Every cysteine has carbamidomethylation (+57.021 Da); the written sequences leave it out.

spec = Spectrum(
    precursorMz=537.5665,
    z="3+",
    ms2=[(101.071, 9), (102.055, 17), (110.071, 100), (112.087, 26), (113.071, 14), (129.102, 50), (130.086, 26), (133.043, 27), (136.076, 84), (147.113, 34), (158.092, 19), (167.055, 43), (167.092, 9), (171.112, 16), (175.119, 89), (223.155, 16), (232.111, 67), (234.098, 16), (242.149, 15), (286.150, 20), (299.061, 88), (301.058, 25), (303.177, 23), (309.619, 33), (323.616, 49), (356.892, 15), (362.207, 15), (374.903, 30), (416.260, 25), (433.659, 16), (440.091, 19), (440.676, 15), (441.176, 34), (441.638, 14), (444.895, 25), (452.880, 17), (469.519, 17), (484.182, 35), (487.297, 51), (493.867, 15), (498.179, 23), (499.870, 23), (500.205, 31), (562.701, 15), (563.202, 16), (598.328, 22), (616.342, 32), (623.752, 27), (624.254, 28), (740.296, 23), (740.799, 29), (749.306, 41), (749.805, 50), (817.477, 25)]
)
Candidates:
1. IGGHGGEYGEEALQR, carrying a calcium ion in place of two protons (+37.947 Da) at an undetermined site (fairly confident, 90%)
Measured neutral mass: 1609.678 Da
Interpreted peaks: 175.119 = y1; 303.177 = y2; 416.260 = y3; 487.297 = y4; 616.342 = y5; 623.752 = y11^2+; 749.306 = y14^2+; 499.870 = y14^3+; 171.112 = b2; 323.616 = b7^2+; 433.659 = b9^2+; 498.179 = b10^2+; 562.701 = b11^2+; 158.092 = y1-NH3; 286.150 = y2-NH3; 598.328 = y5-H2O; 740.296 = y14-H2O^2+; 740.799 = y14-NH3^2+; 242.149 = int(LQ); 101.071 = Imm-Q; 102.055 = Imm-E; 110.071 = Imm-H; 112.087 = Imm-R-NH3; 136.076 = Imm-Y; 500.205 = y14^3+ isotope; 563.202 = b11^2+ isotope; 624.254 = y11^2+ isotope; 749.805 = y14^2+ isotope

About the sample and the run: Species of origin: Rattus norvegicus. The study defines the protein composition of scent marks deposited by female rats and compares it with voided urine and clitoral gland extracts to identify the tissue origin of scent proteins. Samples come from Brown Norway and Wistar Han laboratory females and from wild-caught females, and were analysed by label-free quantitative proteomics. Sample conditions: method: nanoLC-MS/MS, data-dependent acquisition, label-free. Proteins were cut into peptides with trypsin.